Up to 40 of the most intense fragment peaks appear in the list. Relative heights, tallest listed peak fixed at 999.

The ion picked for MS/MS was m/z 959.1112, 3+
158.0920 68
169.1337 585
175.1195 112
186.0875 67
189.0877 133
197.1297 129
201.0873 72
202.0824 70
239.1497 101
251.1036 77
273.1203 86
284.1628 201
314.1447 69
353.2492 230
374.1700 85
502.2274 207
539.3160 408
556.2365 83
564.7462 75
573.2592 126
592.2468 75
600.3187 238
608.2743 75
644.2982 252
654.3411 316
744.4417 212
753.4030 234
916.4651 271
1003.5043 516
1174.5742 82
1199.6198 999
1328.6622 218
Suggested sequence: STGQQAAADGSTASNAEEPVSYVDGESLK(+6.02) - probable
PTMs: a heavy SILAC label on K29 | Theoretical neutral mass: 2874.3098 Da | Precursor mass error: +0.7 ppm | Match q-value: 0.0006 | Protein: MORC family CW-type zinc finger protein 3 (Morc3, F7BJB9) | Residues: 866-894 | Residues the ladder does not order: S1-T2, G3-Q4, A8-E17, P19-V20, G25-E26, S27-K29
Annotation: 158.09 internal GQ-CO; 169.13 internal PV-CO; 186.09 internal GQ; 189.09 b2+; 197.13 internal PV; 201.09 internal AE; 202.08 internal SN; 251.10 internal SY; 273.12 internal ASN; 284.16 internal PVS; 314.14 internal GQQ; 353.25 y3+; 374.17 b4+; 502.23 b5+; 539.32 y5+; 556.24 b6-NH3+; 573.26 b6+; 600.32 y11++; 644.30 b7+; 654.34 y6+; 753.40 y7+; 916.47 y8+; 1003.50 y9+; 1199.62 y11+; 1328.66 y12+

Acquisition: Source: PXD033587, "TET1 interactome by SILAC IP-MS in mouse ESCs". Organism: Mus musculus. Sample conditions: material: embryonic stem cells; silac mix: Tet1 FLAG IP (light) vs empty vector IP (heavy). enzyme=trypsin. For these measurements the instrument was LTQ Orbitrap Velos and fragmentation was done by HCD.